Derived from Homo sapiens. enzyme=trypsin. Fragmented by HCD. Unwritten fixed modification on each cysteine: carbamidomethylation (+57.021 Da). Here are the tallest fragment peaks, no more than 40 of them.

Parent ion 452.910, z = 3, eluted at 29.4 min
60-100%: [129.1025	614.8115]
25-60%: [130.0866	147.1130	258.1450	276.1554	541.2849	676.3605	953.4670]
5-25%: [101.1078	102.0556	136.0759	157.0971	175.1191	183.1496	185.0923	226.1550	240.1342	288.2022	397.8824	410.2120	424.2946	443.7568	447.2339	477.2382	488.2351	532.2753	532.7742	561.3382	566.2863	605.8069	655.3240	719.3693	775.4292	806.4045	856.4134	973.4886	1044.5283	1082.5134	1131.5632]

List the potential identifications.
KPSASERLPDEK
Assignment confidence: 99%

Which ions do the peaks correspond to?
147.1130 is y1, 276.1554 is y2, 488.2351 is y4, 973.4886 is y8, 1044.5283 is y9, 1131.5632 is y10, 566.2863 is y10++, 614.8115 is y11++, 410.2120 is y11+++, 226.1550 is b2, 157.0971 is b3++, 541.2849 is b10++, 605.8069 is b11++, 129.1025 is y1-H2O, 130.0866 is y1-NH3, 258.1450 is y2-H2O, 532.2753 is b10-H2O++, 532.7742 is b10-NH3++, 101.1078 is a1, 447.2339 is parent-NH3+++, 185.0923 is PS internal, 102.0556 is Imm-E